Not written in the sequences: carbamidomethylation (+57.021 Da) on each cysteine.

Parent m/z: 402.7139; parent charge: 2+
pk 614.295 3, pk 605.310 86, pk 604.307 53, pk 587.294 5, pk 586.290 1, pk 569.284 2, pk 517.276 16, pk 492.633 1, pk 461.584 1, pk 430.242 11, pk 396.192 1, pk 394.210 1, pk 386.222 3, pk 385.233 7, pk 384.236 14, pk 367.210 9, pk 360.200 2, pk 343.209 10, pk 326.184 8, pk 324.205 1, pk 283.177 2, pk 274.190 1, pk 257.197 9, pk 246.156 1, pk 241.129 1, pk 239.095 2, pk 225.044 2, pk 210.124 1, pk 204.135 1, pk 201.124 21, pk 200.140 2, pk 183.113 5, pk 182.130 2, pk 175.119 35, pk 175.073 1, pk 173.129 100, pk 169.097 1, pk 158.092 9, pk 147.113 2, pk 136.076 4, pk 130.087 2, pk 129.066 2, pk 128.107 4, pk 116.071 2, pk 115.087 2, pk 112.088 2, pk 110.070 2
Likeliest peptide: SLSSSPAR
Est. probability: 0.99
Other contenders: none
Modified residues: none; Chemical formula: C32H57N11O13; Precursor error: -0.6 ppm; Intensity explained: 61%; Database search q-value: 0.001; From protein: Terribly reduced optic lobes, isoform BD (trol, A0ACD4DAU3); Position in protein: 2925-2932; Species: Drosophila melanogaster; Stretches of unproven order: S1-L2
Peak identities: [(173.129, "a2"), (604.307, "y6"), (175.119, "y1"), (201.124, "b2"), (517.276, "y5"), (430.242, "y4"), (343.209, "y3"), (158.092, "y1-NH3"), (326.184, "y3-NH3"), (183.113, "b2-H2O"), (112.088, "imm. R-NH3"), (586.290, "y6-H2O"), (169.097, "PA internal"), (175.073, "SS internal"), (246.156, "y2")]

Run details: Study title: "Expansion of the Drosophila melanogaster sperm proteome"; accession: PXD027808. The sample is from Drosophila melanogaster. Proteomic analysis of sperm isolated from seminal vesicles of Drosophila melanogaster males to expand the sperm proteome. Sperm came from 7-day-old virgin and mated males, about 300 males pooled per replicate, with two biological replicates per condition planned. Experimental condition: strain: w1118; material: sperm from seminal vesicles; time: 7 days old; medium: cornmeal medium. enzyme=trypsin. Instrument = Q Exactive.